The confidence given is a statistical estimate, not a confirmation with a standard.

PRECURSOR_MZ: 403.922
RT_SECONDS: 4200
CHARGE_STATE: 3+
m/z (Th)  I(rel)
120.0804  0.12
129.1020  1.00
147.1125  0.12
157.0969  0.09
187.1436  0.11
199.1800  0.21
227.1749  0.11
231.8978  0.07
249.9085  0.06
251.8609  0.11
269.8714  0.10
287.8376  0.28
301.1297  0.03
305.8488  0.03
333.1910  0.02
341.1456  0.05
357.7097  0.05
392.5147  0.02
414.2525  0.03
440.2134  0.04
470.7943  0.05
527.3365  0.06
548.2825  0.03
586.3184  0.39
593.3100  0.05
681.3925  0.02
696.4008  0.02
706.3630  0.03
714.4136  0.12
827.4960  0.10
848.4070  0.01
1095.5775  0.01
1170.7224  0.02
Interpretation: GVLLLKPENVK
Confidence in the match: almost certain
Elemental formula: C56H100N14O15 | Share of listed intensity explained: 68% | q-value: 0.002 | Protein match: RecQ-mediated genome instability protein 1 (RMI1, Q9H9A7) | Species: Homo sapiens | Precursor neutral mass: 1208.744 Da
Peak labels: a2+ 129.1020; y1+ 147.1125; b2+ 157.0969; internal-LL-CO 199.1800; internal-LL 227.1749; internal-PEN 341.1456; y6++ 357.7097; y7++ 414.2525; internal-PENV 440.2134; y8++ 470.7943; y9++ 527.3365; y5+ 586.3184; y6-H2O+ 696.4008; y6+ 714.4136; y7+ 827.4960

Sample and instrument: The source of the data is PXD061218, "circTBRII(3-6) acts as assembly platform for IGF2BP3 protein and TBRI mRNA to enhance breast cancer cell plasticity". The sample under study is from Homo sapiens. Sample details: strain: MDA-MB-231; material: cell lysate; extract: RNA pull-down with biotinylated antisense probe, on-bead tryptic digest. The protease used was trypsin. Run on Orbitrap Exploris 480, fragmented with HCD.